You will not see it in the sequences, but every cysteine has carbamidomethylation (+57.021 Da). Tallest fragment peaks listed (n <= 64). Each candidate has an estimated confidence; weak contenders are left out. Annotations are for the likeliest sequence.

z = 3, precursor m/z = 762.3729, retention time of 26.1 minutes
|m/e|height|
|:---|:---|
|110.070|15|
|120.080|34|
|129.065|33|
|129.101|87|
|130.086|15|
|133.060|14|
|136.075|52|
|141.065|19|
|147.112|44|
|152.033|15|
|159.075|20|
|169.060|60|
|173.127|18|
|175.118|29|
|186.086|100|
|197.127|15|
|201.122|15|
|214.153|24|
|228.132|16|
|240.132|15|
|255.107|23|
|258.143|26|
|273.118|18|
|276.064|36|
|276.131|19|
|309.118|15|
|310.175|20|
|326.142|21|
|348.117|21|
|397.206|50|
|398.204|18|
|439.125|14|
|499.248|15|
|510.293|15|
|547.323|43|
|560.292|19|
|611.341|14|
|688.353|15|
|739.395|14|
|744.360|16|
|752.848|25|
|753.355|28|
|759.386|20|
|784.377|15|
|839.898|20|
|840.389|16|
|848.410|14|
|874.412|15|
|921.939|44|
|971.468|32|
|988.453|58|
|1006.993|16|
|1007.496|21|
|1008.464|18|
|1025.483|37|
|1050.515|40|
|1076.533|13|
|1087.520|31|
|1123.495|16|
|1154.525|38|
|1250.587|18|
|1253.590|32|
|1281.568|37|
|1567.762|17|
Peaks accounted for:
120.080 → immonium F
129.101 → y1-H2O
130.086 → y1-NH3
136.075 → immonium Y
141.065 → internal-SA-H2O
147.112 → y1
159.075 → internal-SA
169.060 → b2-NH3
173.127 → internal-IS-CO
186.086 → b2
201.122 → internal-IS
240.132 → internal-EK-H2O
255.107 → b3-H2O
258.143 → internal-EK
273.118 → b3
276.131 → internal-FQ
310.175 → y2
326.142 → b4-H2O
397.206 → y3
510.293 → y4
611.341 → y5
739.395 → y6
784.377 → y14++
839.898 → y15-NH3++
848.410 → y15++
921.939 → y16++
971.468 → y17++
988.453 → b19++
1006.993 → y18++
1007.496 → y18++ isotope
1008.464 → y9-NH3
1025.483 → y9
1050.515 → y19++
1154.525 → y10
1253.590 → y11
1567.762 → y14
Suggested sequence: GQSAVFQGEKVEGNDQTISYK (prob. 99%)
Mods: none
Chemical formula: C98H153N27O36
Calculated mass: 2284.0972 Da
Observed mass: 2284.097 Da

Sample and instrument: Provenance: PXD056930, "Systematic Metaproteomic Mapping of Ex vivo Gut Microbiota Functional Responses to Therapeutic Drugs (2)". Sample conditions: organism: human gut metagenome; material: feces (ex vivo cultured gut microbiota). Proteins were subjected to digestion with trypsin. Precursors were fragmented using HCD; instrument: Orbitrap Exploris 480.